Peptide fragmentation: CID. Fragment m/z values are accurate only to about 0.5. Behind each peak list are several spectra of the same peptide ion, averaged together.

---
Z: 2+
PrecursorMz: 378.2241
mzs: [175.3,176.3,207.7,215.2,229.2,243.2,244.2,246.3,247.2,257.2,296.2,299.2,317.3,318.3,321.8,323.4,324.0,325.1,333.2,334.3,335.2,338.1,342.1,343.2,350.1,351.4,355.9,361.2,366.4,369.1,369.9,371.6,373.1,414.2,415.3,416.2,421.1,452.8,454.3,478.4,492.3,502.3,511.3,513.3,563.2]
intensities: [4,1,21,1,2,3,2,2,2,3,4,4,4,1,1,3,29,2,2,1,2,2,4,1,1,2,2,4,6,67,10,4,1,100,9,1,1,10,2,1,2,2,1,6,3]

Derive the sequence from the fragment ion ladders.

The 2+ precursor at m/z 378.2241 corresponds to a neutral mass of 754.434 Da.

The y ions, taken from the C-terminus, build up from water plus a proton (19.018):
y1 175.3: +156.3 = R
y2 246.3: +71.0 = A
y3 317.3: +71.0 = A
y4 414.2: +96.9 = P
y5 513.3: +99.1 = V
From the last y ion to the whole peptide (MH+): 242.1 = a gap, perhaps E + L/I, or K/Q + N

b series (read from the N-terminus; start 1.007, a proton):
b2 243.2: +242.2 = a gap, perhaps E + L/I, or K/Q + N
b3 342.1: +98.9 = V

That gives [242.2]VPAAR; these steps do not settle the rest.

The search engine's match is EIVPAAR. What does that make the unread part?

- EI: calculated 242.127, observed 242.2
The whole peptide comes to 754.434 Da, against 754.434 measured.

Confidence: secure, 98%
Assigned peaks:
175.3 → y1
246.3 → y2
317.3 → y3
414.2 → y4
207.7 → y4 2+
513.3 → y5
257.2 → y5 2+
243.2 → b2
342.1 → b3
299.2 → y3-H2O
324.0 → b3-H2O
369.1 → prec-H2O 2+
415.3 → y4 isotope